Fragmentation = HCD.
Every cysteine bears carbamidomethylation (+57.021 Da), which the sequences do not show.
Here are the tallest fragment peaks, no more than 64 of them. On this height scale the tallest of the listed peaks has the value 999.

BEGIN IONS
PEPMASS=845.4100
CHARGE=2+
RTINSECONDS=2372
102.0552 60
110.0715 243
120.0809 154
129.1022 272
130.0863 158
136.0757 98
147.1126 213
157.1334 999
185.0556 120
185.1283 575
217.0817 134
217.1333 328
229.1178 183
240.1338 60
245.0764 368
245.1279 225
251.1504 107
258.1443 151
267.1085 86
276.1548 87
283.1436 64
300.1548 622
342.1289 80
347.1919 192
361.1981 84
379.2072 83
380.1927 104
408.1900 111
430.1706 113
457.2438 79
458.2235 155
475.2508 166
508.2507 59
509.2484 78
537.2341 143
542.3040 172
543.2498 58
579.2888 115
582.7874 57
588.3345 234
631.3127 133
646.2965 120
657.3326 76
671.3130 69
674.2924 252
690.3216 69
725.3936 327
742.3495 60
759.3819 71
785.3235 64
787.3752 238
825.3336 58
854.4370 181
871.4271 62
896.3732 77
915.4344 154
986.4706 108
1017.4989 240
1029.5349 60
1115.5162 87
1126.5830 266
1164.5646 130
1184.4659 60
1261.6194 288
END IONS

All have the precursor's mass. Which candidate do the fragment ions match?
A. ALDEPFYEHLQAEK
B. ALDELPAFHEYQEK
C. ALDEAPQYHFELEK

Choice A (ALDEPFYEHLQAEK). Matches (b and y ions) = 15 for A, 6 for B and 6 for C.

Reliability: high
Peak labels:
mz,ion
102.0552,immonium E
110.0715,immonium H
120.0809,immonium F
129.1022,y1-18
130.0863,y1-17
136.0757,immonium Y
147.1126,y1
157.1334,a2
185.1283,b2
217.0817,int(DE-28)
217.1333,int(PF-28)
229.1178,int(LD)
245.0764,int(DE)
245.1279,int(PF)
251.1504,int(HL)
258.1443,y2-18
267.1085,int(EH)
276.1548,y2
300.1548,b3
342.1289,int(DEP)
347.1919,y3
379.2072,int(HLQ)
380.1927,int(EHL)
408.1900,int(PFY)
430.1706,int(YEH)
457.2438,y4-18
458.2235,y4-17
475.2508,y4
508.2507,int(EHLQ)
509.2484,y8^2
537.2341,int(EPFY)
582.7874,y9^2
588.3345,y5
631.3127,y10^2
674.2924,int(PFYEH)
725.3936,y6
787.3752,int(PFYEHL)
854.4370,y7
1017.4989,y8
1164.5646,y9
1261.6194,y10